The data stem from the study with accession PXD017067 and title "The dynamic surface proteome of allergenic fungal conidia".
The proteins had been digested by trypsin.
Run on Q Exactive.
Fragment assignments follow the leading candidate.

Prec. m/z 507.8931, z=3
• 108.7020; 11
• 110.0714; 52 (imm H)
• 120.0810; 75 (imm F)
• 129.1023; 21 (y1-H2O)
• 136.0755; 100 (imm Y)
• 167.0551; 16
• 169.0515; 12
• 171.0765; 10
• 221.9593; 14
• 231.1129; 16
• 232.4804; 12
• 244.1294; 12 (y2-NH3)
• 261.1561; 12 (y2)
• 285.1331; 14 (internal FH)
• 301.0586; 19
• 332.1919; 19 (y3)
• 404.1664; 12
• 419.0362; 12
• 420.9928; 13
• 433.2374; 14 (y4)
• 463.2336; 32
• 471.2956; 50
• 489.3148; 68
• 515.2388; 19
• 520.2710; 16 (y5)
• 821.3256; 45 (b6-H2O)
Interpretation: EFFHYDYSTANK, probability 90%
Molecular formula: C71H92N16O22; Calculated monoisotopic mass: 1520.6572 Da; Precursor mass error: +0.2 ppm; Share of listed intensity explained: 55%; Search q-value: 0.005; Residues whose order the peaks leave open: E1-Y7, N11-K12